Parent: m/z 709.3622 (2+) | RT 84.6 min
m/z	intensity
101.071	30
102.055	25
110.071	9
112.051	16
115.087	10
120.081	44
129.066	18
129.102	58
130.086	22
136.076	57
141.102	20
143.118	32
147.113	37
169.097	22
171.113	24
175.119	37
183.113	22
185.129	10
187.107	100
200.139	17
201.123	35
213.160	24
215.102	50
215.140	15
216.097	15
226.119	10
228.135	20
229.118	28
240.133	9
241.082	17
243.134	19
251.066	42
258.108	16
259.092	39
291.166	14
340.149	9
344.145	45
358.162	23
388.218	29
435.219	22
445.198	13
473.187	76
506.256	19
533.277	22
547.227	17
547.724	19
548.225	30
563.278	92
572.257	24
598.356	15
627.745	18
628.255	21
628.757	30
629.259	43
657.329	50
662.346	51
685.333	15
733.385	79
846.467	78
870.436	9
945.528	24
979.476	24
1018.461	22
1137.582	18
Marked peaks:
102.06 imm. E
129.10 y1-18
130.09 y1-17
147.11 y1
187.11 a2
215.10 b2
216.10 internal AGS
228.14 internal AVG
291.17 y3
340.15 internal VEE-18
344.15 b3
358.16 internal VEE
435.22 y5
473.19 b4
506.26 y6
563.28 y7
572.26 b5
662.35 y8
685.33 b6
733.39 y9
846.47 y10
945.53 y11
Interpretation: DVEEVLAVGAGSGSK
Posterior probability: 99%
Not ruled out: none in contention
Modifications: none
Theoretical neutral mass: 1416.7096 Da
Error: +0.1 ppm
Matched intensity: 47%
Bond coverage: 11 of 14
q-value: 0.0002
Protein match: DEK-C domain-containing protein (D9Q98_010003, A0A9D4YT62)
Position in protein: 105-119
Protein's organism: Chlorella vulgaris

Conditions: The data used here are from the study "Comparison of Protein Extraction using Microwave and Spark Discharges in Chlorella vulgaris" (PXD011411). The sample was taken from Chlorella vulgaris. Experimental condition: material: whole cells; treatment: spark discharge; extract: pellet; time: directly processed. Proteins were digested with trypsin. The instrument in this experiment was Q Exactive; ions were fragmented by HCD.